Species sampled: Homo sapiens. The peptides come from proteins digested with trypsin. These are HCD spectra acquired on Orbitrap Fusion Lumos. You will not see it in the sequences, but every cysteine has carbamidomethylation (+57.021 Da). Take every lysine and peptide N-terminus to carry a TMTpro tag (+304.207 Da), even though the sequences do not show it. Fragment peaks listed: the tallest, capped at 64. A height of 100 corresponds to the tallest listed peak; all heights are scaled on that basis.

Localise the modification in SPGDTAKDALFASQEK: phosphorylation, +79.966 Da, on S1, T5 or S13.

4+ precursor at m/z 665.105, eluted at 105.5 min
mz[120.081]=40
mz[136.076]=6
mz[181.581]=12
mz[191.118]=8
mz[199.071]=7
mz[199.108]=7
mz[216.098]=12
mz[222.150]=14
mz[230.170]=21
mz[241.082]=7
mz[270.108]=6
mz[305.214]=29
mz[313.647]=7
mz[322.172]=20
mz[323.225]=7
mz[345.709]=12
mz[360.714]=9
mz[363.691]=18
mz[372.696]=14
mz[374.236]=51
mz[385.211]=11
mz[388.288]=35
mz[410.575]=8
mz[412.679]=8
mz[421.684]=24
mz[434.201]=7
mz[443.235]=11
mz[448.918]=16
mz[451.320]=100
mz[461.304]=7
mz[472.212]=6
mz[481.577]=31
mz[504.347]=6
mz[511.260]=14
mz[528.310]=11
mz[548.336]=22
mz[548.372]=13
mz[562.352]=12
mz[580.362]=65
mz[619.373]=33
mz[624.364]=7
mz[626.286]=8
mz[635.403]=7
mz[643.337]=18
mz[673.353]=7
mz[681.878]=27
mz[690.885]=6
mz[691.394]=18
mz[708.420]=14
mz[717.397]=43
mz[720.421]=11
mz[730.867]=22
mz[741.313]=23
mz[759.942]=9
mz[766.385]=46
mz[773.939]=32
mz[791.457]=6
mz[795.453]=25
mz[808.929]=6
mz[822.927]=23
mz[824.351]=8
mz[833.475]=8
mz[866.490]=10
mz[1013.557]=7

Site: S1. Peptide: S[Phospho]PGDTAKDALFASQEK. The assignment to S1 agrees with b1 at 472.212, b3 at 626.286 and b4 at 741.313, while the assignment to T5 does not. Putting the modification on S1 matches b4 at 741.313, b9^2 at 766.385 and y4 at 795.453; putting it on S13 does not.

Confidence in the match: 99%
Annotated peaks: 120.08 (immonium F); 216.10 (internal-SQ); 270.11 (internal-PGD); 305.21 (intact tag); 345.71 (y3-H2O^2); 434.20 (internal-FASQ); 451.32 (y1); 472.21 (b1); 504.35 (internal-AK); 528.31 (b3-H3PO4); 548.34 (internal-KD); 562.35 (y2-H2O); 580.36 (y2); 619.37 (internal-AKD); 624.36 (b7-H3PO4^2); 626.29 (b3); 643.34 (b4-H3PO4); 673.35 (b7^2); 681.88 (b8-H3PO4^2); 691.39 (y3-NH3); 708.42 (y3); 717.40 (b9-H3PO4^2); 720.42 (internal-DTAK); 730.87 (b8^2); 741.31 (b4); 766.39 (b9^2); 773.94 (b10-H3PO4^2); 795.45 (y4); 822.93 (b10^2); 824.35 (b5-H2O); 866.49 (y5); 1013.56 (y6)